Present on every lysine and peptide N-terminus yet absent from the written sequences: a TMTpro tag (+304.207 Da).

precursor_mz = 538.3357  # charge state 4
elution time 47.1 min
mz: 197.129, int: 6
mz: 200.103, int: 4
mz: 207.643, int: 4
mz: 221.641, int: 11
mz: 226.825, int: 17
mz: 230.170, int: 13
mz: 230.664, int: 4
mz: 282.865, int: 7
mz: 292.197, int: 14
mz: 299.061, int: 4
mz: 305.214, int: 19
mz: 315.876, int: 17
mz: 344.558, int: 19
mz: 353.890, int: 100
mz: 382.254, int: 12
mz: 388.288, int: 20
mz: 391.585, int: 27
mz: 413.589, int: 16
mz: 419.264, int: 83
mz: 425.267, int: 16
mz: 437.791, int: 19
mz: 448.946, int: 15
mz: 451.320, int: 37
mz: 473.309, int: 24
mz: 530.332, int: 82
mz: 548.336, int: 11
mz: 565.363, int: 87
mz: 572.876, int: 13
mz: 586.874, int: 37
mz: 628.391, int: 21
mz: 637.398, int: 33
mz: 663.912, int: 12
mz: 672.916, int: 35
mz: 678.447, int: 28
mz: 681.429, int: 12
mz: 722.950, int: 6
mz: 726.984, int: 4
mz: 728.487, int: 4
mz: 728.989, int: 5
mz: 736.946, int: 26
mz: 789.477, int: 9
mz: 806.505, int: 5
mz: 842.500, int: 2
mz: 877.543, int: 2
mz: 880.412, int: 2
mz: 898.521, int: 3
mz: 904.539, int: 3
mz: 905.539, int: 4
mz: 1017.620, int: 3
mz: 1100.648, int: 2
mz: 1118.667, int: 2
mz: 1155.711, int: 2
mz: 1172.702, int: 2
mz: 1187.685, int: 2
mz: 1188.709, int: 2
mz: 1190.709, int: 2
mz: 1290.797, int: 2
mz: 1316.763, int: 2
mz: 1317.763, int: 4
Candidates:
1. HKANLTAQINK (0.99)
Modifications: only the fixed ones
Chemical formula: C77[13C]21H167N21[15N]6O25
Explained intensity: 71%
Bond coverage: 10 of 10
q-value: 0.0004
Precursor neutral mass: 2149.314 Da
Peak annotations:
ion	m/z
int AQ	200.103
b1++	221.641
b2+++	292.197
tag ion	305.214
b3+++	315.876
b4+++	353.890
b5+++	391.585
b6+++	425.267
b2++	437.791
b7+++	448.946
y1	451.320
b3++	473.309
b4++	530.332
y2-NH3	548.336
y2	565.363
b5++	586.874
b6-H2O++	628.391
b6++	637.398
b7-H2O++	663.912
b7++	672.916
y3	678.447
b8++	736.946
y4-NH3	789.477
y4	806.505
y5	877.543
b5-NH3	1155.711

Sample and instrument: Protein cleavage by trypsin. What were the spectra measured on? Orbitrap Fusion Lumos.